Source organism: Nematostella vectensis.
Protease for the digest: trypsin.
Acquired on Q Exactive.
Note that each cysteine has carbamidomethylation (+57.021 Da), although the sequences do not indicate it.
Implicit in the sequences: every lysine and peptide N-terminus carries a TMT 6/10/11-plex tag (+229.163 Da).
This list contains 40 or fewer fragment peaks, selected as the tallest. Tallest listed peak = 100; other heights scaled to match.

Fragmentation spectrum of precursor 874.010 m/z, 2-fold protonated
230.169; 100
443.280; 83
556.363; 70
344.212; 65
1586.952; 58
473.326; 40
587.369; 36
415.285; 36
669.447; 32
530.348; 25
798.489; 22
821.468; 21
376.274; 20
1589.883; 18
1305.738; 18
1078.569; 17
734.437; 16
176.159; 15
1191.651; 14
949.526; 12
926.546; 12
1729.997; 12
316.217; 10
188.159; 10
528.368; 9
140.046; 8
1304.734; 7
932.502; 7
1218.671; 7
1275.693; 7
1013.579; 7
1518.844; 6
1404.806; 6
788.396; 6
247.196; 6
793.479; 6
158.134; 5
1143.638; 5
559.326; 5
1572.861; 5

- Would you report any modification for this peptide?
  No, none to report.

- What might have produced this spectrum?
  NVIIEQSFGGPK, almost certain

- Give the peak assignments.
  230.169 → whole tag
316.217 → a_1
344.212 → b_1
376.274 → y_1
415.285 → a_2
443.280 → b_2
473.326 → y_2
528.368 → a_3
530.348 → y_3
556.363 → b_3
587.369 → y_4
669.447 → b_4
734.437 → y_5
798.489 → b_5
821.468 → y_6
926.546 → b_6
932.502 → y_7-NH3
949.526 → y_7
1013.579 → b_7
1078.569 → y_8
1191.651 → y_9
1304.734 → y_10

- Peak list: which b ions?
  b1, b2, b3, b4, b5, b6 and b7.

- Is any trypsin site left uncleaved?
  None.

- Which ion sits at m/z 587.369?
  At m/z 587.369: y_4, corresponding to the last 4 residues (GGPK), charge 1+.

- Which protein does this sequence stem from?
  Heat shock protein 60 (NEMVEDRAFT_v1g178049, A7RHS7), residues 71 to 82.